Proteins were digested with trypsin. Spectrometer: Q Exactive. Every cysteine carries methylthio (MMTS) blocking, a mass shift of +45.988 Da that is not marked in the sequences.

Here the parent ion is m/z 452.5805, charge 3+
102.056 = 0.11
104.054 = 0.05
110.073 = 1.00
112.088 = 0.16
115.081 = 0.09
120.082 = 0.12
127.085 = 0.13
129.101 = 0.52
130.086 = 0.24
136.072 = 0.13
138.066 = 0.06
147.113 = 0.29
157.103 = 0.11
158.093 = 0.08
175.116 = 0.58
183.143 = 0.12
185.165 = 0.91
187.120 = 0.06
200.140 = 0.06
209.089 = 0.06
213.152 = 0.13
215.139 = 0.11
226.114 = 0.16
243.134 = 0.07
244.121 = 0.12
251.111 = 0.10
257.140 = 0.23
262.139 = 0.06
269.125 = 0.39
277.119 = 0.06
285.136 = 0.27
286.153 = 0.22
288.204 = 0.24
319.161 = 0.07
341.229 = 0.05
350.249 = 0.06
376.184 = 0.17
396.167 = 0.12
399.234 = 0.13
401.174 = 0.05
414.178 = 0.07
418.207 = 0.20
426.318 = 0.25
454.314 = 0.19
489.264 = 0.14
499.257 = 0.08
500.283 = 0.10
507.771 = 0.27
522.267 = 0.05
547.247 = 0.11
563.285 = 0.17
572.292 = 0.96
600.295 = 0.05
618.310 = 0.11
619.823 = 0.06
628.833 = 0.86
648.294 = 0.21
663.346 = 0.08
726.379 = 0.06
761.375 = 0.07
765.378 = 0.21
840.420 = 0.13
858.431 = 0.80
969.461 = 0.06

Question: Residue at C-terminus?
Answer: R = arginine.

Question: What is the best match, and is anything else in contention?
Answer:
1) VIERPLTENER: 99%

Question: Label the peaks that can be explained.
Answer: 175.12 y1+; 418.21 y3+; 547.25 y4+; 648.29 y5+; 761.38 y6+; 858.43 y7+; 507.77 y8++; 572.29 y9++; 628.83 y10++; 158.09 y1-NH3+; 286.15 y2-H2O+; 401.17 y3-NH3+; 840.42 y7-H2O+; 499.26 y8-NH3++; 563.29 y9-H2O++; 619.82 y10-H2O++; 185.17 a2+; 215.14 int(LT); 243.13 int(IE); 399.23 int(IER); 102.06 Imm-E; 112.09 Imm-R-NH3
Probably co-isolated: HFEIGGDK/2 at m/z 451.72, with 147.11 y1+; 262.14 y2+; 285.14 b2+; 319.16 y3+; 376.18 y4+; 414.18 b3+; 489.26 y5+; 618.31 y6+; 765.38 y7+